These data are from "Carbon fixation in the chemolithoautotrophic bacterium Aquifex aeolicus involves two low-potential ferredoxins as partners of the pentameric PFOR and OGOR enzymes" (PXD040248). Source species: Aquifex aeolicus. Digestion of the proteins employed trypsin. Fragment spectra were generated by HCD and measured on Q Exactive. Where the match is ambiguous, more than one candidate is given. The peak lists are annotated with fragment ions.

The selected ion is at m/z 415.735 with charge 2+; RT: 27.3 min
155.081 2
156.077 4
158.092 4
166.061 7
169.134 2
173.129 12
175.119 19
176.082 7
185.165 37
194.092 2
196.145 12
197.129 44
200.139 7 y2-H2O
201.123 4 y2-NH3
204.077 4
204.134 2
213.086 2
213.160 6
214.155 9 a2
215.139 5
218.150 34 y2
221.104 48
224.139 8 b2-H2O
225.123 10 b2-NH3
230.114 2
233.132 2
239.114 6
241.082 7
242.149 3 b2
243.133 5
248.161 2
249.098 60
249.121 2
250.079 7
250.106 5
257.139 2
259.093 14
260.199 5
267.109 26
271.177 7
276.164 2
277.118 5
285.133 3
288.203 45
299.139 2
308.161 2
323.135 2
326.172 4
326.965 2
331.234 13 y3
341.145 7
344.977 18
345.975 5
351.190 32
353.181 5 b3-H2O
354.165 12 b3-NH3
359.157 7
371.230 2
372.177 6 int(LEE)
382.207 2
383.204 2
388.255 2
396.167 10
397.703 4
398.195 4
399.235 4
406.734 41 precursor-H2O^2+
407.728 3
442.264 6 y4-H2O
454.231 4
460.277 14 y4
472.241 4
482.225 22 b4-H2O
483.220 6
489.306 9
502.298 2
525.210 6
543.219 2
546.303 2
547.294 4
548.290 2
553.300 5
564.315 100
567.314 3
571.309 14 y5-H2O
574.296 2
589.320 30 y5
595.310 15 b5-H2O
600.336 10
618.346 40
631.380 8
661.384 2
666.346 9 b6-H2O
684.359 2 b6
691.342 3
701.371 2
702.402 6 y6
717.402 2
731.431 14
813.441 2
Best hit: QLEEIAK [confident]
Mods: none
Chemical formula: C36H63N9O13
Calculated monoisotopic mass: 829.4545 Da
Share of listed intensity explained: 26%
Bond coverage: 6 of 6
Protein's organism: Aquifex aeolicus
Order taken from the database: none